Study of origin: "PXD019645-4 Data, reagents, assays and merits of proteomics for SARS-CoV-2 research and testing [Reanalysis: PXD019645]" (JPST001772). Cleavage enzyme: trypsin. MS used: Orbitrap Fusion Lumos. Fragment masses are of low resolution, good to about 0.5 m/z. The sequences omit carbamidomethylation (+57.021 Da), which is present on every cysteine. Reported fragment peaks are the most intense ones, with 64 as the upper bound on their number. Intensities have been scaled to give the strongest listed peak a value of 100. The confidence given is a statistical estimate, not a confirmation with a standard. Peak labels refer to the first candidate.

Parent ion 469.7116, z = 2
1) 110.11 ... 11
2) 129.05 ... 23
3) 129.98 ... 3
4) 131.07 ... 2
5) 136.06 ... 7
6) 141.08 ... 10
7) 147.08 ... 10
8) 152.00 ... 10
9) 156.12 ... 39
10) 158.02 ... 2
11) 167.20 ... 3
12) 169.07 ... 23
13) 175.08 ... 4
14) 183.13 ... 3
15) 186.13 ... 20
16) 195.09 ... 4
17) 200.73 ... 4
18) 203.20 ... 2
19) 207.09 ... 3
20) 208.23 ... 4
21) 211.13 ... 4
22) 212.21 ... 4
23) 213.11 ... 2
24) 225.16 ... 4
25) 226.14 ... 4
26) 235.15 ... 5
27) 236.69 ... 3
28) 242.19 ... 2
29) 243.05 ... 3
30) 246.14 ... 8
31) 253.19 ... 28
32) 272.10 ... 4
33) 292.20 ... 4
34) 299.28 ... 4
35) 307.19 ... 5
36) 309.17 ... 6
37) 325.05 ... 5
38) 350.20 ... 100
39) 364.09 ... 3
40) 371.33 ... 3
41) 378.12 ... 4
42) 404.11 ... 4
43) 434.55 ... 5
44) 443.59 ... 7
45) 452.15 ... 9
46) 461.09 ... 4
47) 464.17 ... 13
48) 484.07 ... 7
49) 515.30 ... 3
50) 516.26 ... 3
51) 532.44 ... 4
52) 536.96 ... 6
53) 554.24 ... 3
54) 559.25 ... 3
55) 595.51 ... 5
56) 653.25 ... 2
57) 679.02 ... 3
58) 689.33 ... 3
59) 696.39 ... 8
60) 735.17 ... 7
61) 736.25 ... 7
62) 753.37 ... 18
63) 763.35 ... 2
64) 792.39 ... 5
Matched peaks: 156.12 = y1; 253.19 = y2; 350.20 = y3; 464.17 = y4; 696.39 = y6; 753.37 = y7; 186.13 = b2; 243.05 = b3; 235.15 = y2-H2O; 169.07 = b2-NH3; 225.16 = b3-H2O; 226.14 = b3-NH3; 110.11 = H immonium
Candidate sequences:
* GQGTMNPPH [high, 99%]
Modifications: none
Formula: C38H59N13O13S
Calculated monoisotopic mass: 937.4076 Da
Precursor error: +1.1 ppm
Backbone bonds with an ion: 6 of 8
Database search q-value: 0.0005
Observed mass: 937.409 Da
Order not shown by the fragments: G1-Q2, T4-M5